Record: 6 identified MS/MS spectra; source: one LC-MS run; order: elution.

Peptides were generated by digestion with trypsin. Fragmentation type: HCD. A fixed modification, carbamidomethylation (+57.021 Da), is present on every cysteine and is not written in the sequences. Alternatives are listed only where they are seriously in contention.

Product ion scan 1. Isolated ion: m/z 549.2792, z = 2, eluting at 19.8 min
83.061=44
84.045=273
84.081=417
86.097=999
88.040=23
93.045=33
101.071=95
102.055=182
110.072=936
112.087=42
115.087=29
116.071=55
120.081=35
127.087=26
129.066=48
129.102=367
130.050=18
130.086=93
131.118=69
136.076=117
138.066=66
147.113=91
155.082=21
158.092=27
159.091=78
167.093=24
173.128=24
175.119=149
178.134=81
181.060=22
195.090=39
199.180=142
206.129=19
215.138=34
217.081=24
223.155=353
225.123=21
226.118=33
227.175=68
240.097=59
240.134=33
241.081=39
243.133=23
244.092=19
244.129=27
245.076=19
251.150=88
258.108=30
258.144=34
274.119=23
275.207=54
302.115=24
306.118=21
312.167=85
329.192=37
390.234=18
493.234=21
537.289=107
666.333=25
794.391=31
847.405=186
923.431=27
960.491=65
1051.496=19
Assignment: HIGSTSWPGR (confidence 0.90)
Theoretical neutral mass: 1096.5414 Da
Bonds covered: 4 of 9
Measured neutral mass: 1096.544 Da
Stretches of unproven order: G3-W7, P8-G9
Identified fragments: immonium L/I (86.10); immonium H (110.07); a2 (223.16); y8 (847.41); y1 (175.12); b2 (251.15); y3-NH3 (312.17); immonium W (159.09); y9 (960.49); immonium R-NH3 (112.09); y3 (329.19); int. IGS (258.14); int. IGS-H2O (240.13); y1-NH3 (158.09); b9 (923.43); int. PG-CO (127.09); int. SW (274.12); int. PG (155.08)

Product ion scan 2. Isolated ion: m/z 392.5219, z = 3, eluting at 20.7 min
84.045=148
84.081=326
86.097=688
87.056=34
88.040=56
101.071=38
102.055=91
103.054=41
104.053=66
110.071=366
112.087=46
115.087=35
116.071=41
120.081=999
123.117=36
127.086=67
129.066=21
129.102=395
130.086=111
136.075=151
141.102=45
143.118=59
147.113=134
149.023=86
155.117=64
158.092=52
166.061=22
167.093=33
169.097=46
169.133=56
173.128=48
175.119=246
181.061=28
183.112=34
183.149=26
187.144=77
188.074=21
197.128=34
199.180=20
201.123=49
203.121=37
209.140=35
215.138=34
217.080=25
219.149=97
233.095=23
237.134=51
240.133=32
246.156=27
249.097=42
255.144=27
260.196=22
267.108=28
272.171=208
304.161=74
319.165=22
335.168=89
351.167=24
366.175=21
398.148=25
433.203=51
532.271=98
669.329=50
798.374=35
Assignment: FVMEHVEER (confidence 0.99)
Theoretical neutral mass: 1174.5441 Da
Bonds covered: 6 of 8
Measured neutral mass: 1174.544 Da
Stretches of unproven order: F1-M3
Identified fragments: immonium F (120.08); immonium H (110.07); y1 (175.12); immonium E-H2O (84.05); y4 (532.27); a2 (219.15); immonium E (102.06); y5++ (335.17); y2 (304.16); immonium M (104.05); y1-NH3 (158.09); y3 (433.20); y5 (669.33); immonium R-NH3 (112.09); y6 (798.37); int. MEH (398.15); int. EHV (366.18)

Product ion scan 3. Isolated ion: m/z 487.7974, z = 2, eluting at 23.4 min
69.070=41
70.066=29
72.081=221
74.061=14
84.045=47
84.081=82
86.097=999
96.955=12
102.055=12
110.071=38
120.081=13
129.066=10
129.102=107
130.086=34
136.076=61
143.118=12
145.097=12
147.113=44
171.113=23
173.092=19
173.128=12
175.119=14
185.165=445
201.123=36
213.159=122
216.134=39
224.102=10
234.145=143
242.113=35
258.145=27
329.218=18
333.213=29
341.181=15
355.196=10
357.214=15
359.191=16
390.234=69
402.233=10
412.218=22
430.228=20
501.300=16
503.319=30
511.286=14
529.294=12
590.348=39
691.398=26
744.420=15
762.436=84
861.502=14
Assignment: IVATSLGVSK (confidence 0.99)
Theoretical neutral mass: 973.5808 Da
Bonds covered: 9 of 9
Measured neutral mass: 973.580 Da
Stretches of unproven order: none
Identified fragments: immonium L/I (86.10); a2 (185.17); immonium V (72.08); y2 (234.15); b2 (213.16); y1-H2O (129.10); y8 (762.44); immonium K-NH3 (84.08); y4 (390.23); y1 (147.11); y6 (590.35); y2-H2O (216.13); int. SL (201.12); y1-NH3 (130.09); y5 (503.32); y3 (333.21); int. SLG (258.15); y7 (691.40); int. VA (171.11); int. AT (173.09); int. VATS (359.19); y8-H2O (744.42); int. SLGV (357.21); y9 (861.50); immonium T (74.06); int. SL-CO (173.13); int. VA-CO (143.12); int. AT-CO (145.10)

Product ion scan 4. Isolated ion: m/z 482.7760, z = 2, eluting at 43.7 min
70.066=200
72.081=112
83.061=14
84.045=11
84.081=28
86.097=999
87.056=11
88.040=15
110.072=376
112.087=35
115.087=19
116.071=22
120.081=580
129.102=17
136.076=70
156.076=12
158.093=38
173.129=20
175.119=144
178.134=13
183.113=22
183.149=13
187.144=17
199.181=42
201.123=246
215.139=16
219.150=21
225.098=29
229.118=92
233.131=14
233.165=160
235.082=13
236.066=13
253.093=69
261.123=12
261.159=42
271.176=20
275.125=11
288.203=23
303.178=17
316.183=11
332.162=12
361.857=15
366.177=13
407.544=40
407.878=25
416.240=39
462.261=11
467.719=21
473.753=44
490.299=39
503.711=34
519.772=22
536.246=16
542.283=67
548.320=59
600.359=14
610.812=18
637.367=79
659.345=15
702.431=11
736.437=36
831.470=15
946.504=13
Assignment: DLVFTTIR (confidence 0.98)
Theoretical neutral mass: 963.5389 Da
Bonds covered: 5 of 7
Measured neutral mass: 963.537 Da
Stretches of unproven order: D1-L2
Identified fragments: immonium L/I (86.10); immonium F (120.08); a2 (201.12); y1 (175.12); immonium V (72.08); b2 (229.12); y5 (637.37); y4 (490.30); y1-NH3 (158.09); y6 (736.44); immonium R-NH3 (112.09); y2 (288.20); y2-NH3 (271.18); int. TI-CO (187.14); int. TI (215.14); a1 (88.04); b6-H2O (659.35)

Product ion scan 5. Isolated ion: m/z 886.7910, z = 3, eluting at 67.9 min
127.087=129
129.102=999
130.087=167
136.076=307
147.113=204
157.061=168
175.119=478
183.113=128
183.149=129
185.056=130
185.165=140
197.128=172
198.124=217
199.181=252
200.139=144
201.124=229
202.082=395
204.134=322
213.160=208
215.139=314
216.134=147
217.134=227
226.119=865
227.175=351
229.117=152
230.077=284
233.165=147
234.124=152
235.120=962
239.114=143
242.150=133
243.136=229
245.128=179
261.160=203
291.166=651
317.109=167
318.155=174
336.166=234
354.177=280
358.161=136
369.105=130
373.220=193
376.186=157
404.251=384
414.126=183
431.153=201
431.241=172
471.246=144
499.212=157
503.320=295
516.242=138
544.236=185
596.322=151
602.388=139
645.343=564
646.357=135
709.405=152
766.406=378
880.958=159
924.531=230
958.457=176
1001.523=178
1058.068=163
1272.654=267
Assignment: SNDNIILELDLEPFNASFPRPTR (confidence 0.90)
Theoretical neutral mass: 2657.3449 Da
Bonds covered: 9 of 22
Measured neutral mass: 2657.351 Da
Stretches of unproven order: S1-N2, L7-D10, L11-E12, P13-R20, P21-T22
Identified fragments: y11++ (645.34); y1 (175.12); b2 (202.08); y13++ (766.41); y11-NH3 (1272.65); b4 (431.15); y3 (373.22); b5 (544.24); b4-NH3 (414.13); y17++ (1001.52); b3 (317.11); y18++ (1058.07); int. LELD (471.25); a5 (516.24); int. ELD (358.16); b2-NH3 (185.06)

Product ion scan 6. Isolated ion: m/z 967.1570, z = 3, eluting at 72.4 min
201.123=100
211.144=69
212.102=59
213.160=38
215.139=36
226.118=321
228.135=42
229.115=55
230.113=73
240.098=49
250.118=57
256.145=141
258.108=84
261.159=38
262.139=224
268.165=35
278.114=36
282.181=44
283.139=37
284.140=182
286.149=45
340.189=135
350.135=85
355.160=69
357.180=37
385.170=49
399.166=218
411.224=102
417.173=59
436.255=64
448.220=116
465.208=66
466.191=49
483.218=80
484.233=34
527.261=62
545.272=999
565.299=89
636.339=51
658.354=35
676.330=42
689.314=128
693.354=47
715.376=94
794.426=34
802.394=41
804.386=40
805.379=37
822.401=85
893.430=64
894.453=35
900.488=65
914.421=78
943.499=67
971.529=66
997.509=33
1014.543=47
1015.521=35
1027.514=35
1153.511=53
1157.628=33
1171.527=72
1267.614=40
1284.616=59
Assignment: QEPQPLEAYDLVSDLSVDGKGIPWDK (confidence 0.90)
Theoretical neutral mass: 2898.4287 Da
Bonds covered: 15 of 25
Measured neutral mass: 2898.449 Da
Stretches of unproven order: Q1-E2, P5-L6, Y9-D10, V12-V17, G19-K20, D25-K26
Identified fragments: y4 (545.27); int. PQ (226.12); y2 (262.14); int. PWD (399.17); int. PW (284.14); int. PW-CO (256.15); int. PLE (340.19); int. PLEAYD (689.31); y3 (448.22); int. PLEA (411.22); int. LS (201.12); y6 (715.38); int. PQPLE (565.30); int. AYD (350.14); b7 (822.40); b2 (258.11); b4 (483.22); a2 (230.11); b10 (1171.53); int. PL (211.14); b3 (355.16); b4-H2O (465.21); y8 (900.49); b8 (893.43); int. PQPL (436.26); y4-H2O (527.26); b11 (1284.62); b10-H2O (1153.51); b2-H2O (240.10); b4-NH3 (466.19); b6 (693.35); b6-NH3 (676.33); b7-H2O (804.39); int. LV (213.16); b7-NH3 (805.38); y9 (1015.52); y5 (658.35); int. GIP (268.17); y9-H2O (997.51)